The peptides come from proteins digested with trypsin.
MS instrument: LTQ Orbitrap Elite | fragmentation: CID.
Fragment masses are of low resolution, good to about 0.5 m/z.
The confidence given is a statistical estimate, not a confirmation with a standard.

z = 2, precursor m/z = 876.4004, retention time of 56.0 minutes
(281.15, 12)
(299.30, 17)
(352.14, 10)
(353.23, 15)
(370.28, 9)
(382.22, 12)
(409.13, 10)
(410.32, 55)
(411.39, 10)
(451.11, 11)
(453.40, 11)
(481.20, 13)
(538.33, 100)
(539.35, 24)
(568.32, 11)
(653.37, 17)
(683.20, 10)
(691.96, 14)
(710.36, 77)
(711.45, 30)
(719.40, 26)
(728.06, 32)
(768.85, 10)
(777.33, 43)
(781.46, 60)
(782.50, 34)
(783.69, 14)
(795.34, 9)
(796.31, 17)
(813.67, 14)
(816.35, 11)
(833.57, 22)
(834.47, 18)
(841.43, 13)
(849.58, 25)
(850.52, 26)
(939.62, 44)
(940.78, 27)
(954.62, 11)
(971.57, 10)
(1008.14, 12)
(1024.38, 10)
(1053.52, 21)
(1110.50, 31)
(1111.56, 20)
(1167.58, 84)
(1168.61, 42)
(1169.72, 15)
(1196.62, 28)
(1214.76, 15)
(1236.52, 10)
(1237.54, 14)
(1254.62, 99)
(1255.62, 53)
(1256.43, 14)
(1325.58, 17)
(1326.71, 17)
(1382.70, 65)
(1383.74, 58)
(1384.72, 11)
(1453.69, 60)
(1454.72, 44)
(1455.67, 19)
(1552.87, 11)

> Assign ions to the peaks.
538.33  y4+
653.37  y5+ +D
710.36  y6+ +G
781.46  y7+ +A
939.62  y9+ +AS
1053.52  y10+ +N
1110.50  y11+ +G
1167.58  y12+ +G
1254.62  y13+ +S
1325.58  y14+ +A
1382.70  y15+ +G
691.96  y15++
1453.69  y16+ +A
1552.87  y17+ +V
777.33  y17++
299.30  b3+ +QAV
370.28  b4+ +A
971.57  b12+
850.52  y8-H2O+
1237.54  y13-NH3+
281.15  b3-H2O+
353.23  b4-NH3+
410.32  b5-NH3+
568.32  b7-NH3+
1196.62  b15-H2O+
411.39  b5-NH3+ M+1
539.35  y4+ M+1
711.45  y6+ M+1
782.50  y7+ M+1
940.78  y9+ M+1
1111.56  y11+ M+1
1168.61  y12+ M+1
1255.62  y13+ M+1
1326.71  y14+ M+1
1383.74  y15+ M+1
1454.72  y16+ M+1

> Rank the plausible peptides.
QAVAGASGGNASAGDSFER
Confidence in the match: 99%

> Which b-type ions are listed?
b3, b4 and b12.

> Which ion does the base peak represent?
The peak at m/z 538.33 is assigned to y4+, which represents the last 4 residues (SFER), charge 1+.

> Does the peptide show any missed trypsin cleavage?
No, none.